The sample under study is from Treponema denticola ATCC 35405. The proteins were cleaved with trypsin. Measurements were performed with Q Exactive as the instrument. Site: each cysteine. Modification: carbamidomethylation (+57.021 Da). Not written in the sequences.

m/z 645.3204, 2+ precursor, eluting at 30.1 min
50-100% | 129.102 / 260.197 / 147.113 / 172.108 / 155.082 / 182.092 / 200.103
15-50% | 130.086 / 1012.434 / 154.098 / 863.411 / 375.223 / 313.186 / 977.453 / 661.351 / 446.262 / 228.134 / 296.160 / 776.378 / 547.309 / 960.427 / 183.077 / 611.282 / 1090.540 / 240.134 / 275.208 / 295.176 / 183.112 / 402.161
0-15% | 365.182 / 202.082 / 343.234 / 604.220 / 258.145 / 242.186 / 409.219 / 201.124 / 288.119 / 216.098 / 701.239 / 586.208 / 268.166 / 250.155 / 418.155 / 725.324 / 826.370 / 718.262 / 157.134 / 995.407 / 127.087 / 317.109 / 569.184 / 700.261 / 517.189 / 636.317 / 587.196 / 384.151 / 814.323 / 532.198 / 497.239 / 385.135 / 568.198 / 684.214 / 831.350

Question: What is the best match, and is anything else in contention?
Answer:
1) QALNSDNTADIK (0.99)

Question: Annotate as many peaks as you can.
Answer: 129.102 (y1-H2O); 260.197 (y2); 147.113 (y1); 172.108 (a2); 182.092 (b2-H2O); 200.103 (b2); 130.086 (y1-NH3); 1012.434 (b10-H2O); 863.411 (y8); 375.223 (y3); 313.186 (b3); 977.453 (y9); 661.351 (y6); 446.262 (y4); 228.134 (int. LN); 296.160 (b3-NH3); 776.378 (y7); 547.309 (y5); 960.427 (y9-NH3); 183.077 (b2-NH3); 611.282 (b6-H2O); 1090.540 (y10); 295.176 (b3-H2O); 402.161 (int. DNTA); 202.082 (int. NS); 242.186 (y2-H2O); 409.219 (b4-H2O); 288.119 (int. TAD); 216.098 (int. NT); 418.155 (int. SDNT); 725.324 (b7-H2O); 826.370 (b8-H2O); 317.109 (int. NSD); 636.317 (precursor-H2O^2); 497.239 (b5-NH3)

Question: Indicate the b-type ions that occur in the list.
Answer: b2 and b3.

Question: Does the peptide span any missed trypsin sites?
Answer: There are none.

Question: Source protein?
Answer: Chaperone protein DnaK (dnaK, Q73Q16), residues 568 to 579.